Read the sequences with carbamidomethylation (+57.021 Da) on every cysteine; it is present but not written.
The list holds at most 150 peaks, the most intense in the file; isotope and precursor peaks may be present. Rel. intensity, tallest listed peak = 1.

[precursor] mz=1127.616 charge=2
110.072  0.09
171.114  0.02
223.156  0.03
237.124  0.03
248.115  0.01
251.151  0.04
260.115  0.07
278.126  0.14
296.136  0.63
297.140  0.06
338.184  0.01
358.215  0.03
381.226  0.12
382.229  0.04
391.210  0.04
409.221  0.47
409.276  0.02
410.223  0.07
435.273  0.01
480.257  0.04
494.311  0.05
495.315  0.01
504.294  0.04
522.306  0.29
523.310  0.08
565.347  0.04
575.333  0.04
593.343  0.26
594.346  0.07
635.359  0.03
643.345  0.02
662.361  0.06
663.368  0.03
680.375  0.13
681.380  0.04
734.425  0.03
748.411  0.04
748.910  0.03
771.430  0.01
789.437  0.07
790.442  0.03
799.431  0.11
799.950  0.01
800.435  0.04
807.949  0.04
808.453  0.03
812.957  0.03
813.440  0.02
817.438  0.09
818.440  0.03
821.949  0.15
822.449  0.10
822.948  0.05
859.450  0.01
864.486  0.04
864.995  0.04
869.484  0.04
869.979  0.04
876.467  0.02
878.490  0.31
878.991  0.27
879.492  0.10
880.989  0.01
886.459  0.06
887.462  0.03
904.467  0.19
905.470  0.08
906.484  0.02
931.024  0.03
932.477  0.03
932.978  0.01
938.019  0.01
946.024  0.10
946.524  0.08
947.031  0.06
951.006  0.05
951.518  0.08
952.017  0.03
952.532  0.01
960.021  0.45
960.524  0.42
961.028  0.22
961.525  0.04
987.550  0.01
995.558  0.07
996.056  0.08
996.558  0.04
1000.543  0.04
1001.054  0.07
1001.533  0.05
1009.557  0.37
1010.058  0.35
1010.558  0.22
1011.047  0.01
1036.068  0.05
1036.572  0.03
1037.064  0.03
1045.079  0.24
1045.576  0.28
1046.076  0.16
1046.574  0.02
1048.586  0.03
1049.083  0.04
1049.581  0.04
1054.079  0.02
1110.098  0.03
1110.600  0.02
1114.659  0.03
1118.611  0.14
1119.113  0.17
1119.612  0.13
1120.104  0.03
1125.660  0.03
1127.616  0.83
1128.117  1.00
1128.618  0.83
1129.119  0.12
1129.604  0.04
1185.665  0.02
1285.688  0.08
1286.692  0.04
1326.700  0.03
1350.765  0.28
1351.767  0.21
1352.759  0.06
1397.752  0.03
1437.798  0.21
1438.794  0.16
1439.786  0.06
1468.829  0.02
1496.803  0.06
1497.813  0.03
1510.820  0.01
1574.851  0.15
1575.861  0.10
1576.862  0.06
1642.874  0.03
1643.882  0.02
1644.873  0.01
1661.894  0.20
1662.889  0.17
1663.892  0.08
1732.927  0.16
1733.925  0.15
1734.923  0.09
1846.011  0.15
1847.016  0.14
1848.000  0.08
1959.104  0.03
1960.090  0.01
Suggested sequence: ASHILASHSPQRPLFLYVAF 99%
Modified residues: none
Elemental formula: C107H160N28O26
Monoisotopic mass: 2253.2059 Da
Share of listed intensity explained: 90%
Source protein: Arylsulfatase I (ARSI, Q5FYB1)
Location: 216-235
Residues whose order the peaks leave open: A1-S2, P10-Q11, P13-L14
Annotated peaks: 1128.12: precursor++ iso1, 1127.62: precursor++, 1128.62: precursor++ iso2, 296.14: b3, 409.22: b4, 960.02: b17++, 960.52: b17++ iso1, 1009.56: b18++, 1010.06: b18++ iso1, 878.49: b16++, 522.31: b5, 1045.58: b19++ iso1, 1350.77: y11, 878.99: b16++ iso1, 593.34: b6, 1045.08: b19++, 1010.56: b18++ iso2, 961.03: b17++ iso2, 1437.80: y12, 1351.77: y11 iso1, 1661.89: y14, 904.47: b9, 1662.89: y14 iso1, 1119.11: precursor-H2O++ iso1, 1046.08: b19++ iso2, 1732.93: y15, 1438.79: y12 iso1, 1733.93: y15 iso1, 821.95: b15++, 1846.01: y16, 1574.85: y13, 1118.61: precursor-H2O++, 1847.02: y16 iso1, 278.13: b3-H2O, 1119.61: precursor-H2O++ iso2, 680.38: b7, 381.23: a4, 1129.12: precursor++ iso3, 799.43: b8-H2O, 879.49: b16++ iso2, 1575.86: y13 iso1, 822.45: b15++ iso1, 817.44: b8, 1734.92: y15 iso2, 110.07: imm. H, 905.47: b9 iso1, 1663.89: y14 iso2, 523.31: b5 iso1, 1285.69: b12, 951.52: b17-NH3++, 410.22: b4 iso1, 789.44: a8, 1001.05: b18-NH3++, 594.35: b6 iso1, 662.36: b7-H2O, 886.46: b9-H2O, 297.14: b3 iso1, 1352.76: y11 iso2, 1576.86: y13 iso2, 1439.79: y12 iso2, 1036.07: b19-H2O++, 494.31: a5, 951.01: b17-H2O++, 822.95: b15++ iso2, 1000.54: b18-H2O++, 1049.08: y18++ iso1, 565.35: a6, 800.44: b8-H2O iso1, 681.38: b7 iso1, 382.23: a4 iso1, 748.41: b14++, 251.15: internal HI, 961.53: b17++ iso3, 869.98: b16-H2O++ iso1, 504.29: b5-H2O, 575.33: b6-H2O, 869.48: b16-H2O++, 1049.58: y18++ iso2, 391.21: b4-H2O, 1286.69: b12 iso1, 1642.87: b15, 1036.57: b19-H2O++ iso1, 223.16: internal HI-CO, 1048.59: y18++, 790.44: a8 iso1, 818.44: b8 iso1, 887.46: b9-H2O iso1, 237.12: y2, 1120.10: precursor-H2O++ iso3, 358.22: internal PLF, 952.02: b17-NH3++ iso1, 1959.10: y17, 1125.66: y9, 748.91: b14++ iso1, 663.37: b7-H2O iso1, 1046.57: b19++ iso3, 643.35: b12++, 1643.88: b15 iso1, 813.44: b15-NH3++, 171.11: internal VA, 876.47: a9, 1644.87: b15 iso2, 338.18: internal SHI, 495.32: a5 iso1, 435.27: internal HILA

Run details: Sampled organism(s): Homo sapiens. The fragments were produced by HCD.